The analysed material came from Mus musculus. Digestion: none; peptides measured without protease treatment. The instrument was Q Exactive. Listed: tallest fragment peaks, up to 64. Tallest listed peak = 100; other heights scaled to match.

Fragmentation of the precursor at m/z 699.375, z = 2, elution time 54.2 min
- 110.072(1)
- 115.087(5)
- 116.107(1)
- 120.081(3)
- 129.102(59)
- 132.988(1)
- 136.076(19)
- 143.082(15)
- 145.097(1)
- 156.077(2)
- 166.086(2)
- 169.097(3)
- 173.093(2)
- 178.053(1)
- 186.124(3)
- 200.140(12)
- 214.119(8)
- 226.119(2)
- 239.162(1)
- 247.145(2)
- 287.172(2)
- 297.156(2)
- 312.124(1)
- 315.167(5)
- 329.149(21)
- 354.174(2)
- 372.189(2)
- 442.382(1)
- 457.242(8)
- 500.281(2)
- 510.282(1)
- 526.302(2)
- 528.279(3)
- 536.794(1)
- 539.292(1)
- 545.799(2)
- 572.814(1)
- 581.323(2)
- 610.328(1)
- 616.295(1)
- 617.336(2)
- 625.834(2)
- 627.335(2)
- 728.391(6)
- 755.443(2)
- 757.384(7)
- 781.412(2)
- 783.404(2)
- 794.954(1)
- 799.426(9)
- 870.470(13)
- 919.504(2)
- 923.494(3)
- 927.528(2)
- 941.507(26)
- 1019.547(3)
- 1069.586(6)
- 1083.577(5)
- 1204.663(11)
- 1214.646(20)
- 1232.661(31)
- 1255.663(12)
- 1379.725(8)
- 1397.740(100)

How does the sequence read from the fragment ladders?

Precursor m/z 699.375 at 2+ works out to 1396.735 Da neutral mass.

Take water plus a proton (19.018) as the start and read the y series from the C-terminus:
y1 166.086: +147.068 = F
y2 329.149: +163.063 = Y
y3 457.242: +128.093 = K
y4 528.279: +71.037 = A
y? 1083.577: +555.298 = a gap, not read here
y? 1255.663: +172.086 = tentatively A + T, order unknown
Remainder from the last y ion to MH+: 142.08 = a mass that would fit A + A

Start at 1.007 (a proton) and follow the b series from the N-terminus:
b2 143.082: +142.075 = a mass that would fit A + A
b3 214.119: +71.037 = A
b4 315.167: +101.048 = T
b5 372.189: +57.022 = G
b6 500.281: +128.092 = K
b8 757.384: +257.103 = tentatively A + W, or C(+57.02) + P, or E + Q, order unknown
b9 870.470: +113.086 = L/I
b10 941.507: +71.037 = A
b11 1069.586: +128.079 = K
b12 1232.661: +163.075 = Y
From the final b ion to the whole peptide (MH+ minus water): 147.07 = F

What the steps support is <gap 142.075>ATGK<gap 257.103>LAKYF; they leave the rest open. L is written for L/I.

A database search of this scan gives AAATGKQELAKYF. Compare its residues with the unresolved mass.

- AA: calculated 142.074, observed 142.075
- QE: calculated 257.101, observed 257.103
The peptide's calculated mass is 1396.735 Da.

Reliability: secure
Annotated peaks: {"115.087": "a2", "120.081": "imm F", "136.076": "imm Y", "143.082": "b2", "145.097": "int. AT-CO", "166.086": "y1", "173.093": "int. AT", "186.124": "a3", "200.140": "int. AK", "214.119": "b3", "287.172": "a4", "297.156": "b4-H2O", "315.167": "b4", "329.149": "y2", "354.174": "b5-H2O", "372.189": "b5", "457.242": "y3", "500.281": "b6", "526.302": "b11-H2O++", "528.279": "y4", "610.328": "b7-H2O", "757.384": "b8", "870.470": "b9", "923.494": "b10-H2O", "941.507": "b10", "1069.586": "b11", "1083.577": "y9", "1204.663": "a12", "1214.646": "b12-H2O", "1232.661": "b12", "1255.663": "y11", "1397.740": "precursor"}